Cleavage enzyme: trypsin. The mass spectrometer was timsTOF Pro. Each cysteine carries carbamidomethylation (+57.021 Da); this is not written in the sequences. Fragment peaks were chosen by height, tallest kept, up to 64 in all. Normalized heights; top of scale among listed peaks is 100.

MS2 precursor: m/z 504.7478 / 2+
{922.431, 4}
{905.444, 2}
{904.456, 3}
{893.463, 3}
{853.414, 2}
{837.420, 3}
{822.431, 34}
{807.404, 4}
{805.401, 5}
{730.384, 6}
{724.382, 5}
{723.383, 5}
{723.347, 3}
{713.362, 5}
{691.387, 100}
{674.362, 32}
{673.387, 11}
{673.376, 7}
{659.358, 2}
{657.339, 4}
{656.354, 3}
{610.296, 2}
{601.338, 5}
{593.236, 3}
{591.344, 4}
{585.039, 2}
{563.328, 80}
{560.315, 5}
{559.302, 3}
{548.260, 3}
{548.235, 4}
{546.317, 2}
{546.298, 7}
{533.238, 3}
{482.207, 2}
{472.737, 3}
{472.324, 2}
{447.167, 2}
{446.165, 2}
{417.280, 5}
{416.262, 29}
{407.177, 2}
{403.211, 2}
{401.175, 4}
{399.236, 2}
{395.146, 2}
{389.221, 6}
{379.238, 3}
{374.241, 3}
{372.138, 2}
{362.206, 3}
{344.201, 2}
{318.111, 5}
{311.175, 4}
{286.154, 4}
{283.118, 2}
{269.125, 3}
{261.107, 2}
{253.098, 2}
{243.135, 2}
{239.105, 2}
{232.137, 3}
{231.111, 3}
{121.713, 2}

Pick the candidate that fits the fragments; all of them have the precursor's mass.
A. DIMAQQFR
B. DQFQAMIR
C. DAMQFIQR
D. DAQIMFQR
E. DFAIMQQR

C (DAMQFIQR). Number of matched b and y ions: 1 for A, 1 for B, 8 for C, 2 for D and 1 for E.

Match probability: 99%
Peaks accounted for: y2-NH3 286.15, b3 318.11, y3-NH3 399.24, internal-MQF 407.18, y3 416.26, b4 446.17, y4-NH3 546.30, y4 563.33, b5 593.24, y5-NH3 674.36, y5 691.39, y6-NH3 805.40, y6 822.43, y7 893.46